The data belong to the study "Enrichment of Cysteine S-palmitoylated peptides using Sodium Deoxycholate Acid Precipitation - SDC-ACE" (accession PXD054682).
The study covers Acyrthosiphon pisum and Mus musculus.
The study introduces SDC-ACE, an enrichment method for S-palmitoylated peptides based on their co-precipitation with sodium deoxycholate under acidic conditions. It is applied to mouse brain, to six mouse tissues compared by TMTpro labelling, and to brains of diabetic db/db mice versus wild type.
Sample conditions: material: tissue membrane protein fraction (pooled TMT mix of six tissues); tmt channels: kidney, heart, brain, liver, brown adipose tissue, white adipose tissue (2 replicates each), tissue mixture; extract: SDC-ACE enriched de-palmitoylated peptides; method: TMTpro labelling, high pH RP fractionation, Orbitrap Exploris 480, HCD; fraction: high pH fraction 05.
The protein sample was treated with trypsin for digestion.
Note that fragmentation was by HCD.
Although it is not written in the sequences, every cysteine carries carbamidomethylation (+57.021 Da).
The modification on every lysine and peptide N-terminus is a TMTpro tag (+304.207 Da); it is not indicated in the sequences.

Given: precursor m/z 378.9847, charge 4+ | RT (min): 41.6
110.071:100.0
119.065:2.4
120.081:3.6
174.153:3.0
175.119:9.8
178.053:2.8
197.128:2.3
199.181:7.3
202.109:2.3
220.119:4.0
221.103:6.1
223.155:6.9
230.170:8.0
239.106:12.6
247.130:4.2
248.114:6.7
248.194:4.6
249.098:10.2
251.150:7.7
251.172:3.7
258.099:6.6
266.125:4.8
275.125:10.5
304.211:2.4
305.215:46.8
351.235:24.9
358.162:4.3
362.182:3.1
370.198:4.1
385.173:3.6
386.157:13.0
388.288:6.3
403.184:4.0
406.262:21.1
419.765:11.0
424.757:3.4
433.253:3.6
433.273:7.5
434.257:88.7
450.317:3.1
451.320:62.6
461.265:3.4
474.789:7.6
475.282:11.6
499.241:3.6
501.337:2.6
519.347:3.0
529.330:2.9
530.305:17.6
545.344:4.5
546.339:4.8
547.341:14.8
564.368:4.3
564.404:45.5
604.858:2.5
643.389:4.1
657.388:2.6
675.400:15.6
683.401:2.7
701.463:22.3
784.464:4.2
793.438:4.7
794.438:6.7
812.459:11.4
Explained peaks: 451.32 [y(1) +K]; 564.40 [y(2) +L]; 701.46 [y(3) +H]; 351.24 [y(3)^2+]; 419.77 [y(4)^2+ +H]; 434.26 [b(1) +E]; 547.34 [b(2) +I]; 675.40 [b(3) +Q]; 812.46 [b(4) +H]; 475.28 [y(5)-NH3^2+]; 529.33 [b(2)-H2O]; 657.39 [b(3)-H2O]; 406.26 [a(1)]; 519.35 [a(2)]; 784.46 [a(4)]; 223.16 [int HL-CO]; 247.13 [int HH-CO]; 251.15 [int HL]; 266.13 [int QH]; 275.13 [int HH]; 403.18 [int QHH]; 110.07 [imm. H]; 305.22 [whole tag]
Plausible peptides:
1. EIQHHLK [probable, 85%]
2. ELQHHLK [outside chance, 15%]
The sequence fits with Ile and with Leu.
Monoisotopic mass: 1511.9069 Da
Precursor error: +1.8 ppm
Cleavages seen: 6 of 6
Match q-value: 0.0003
Neutral mass: 1511.910 Da
Residues the ladder does not order: none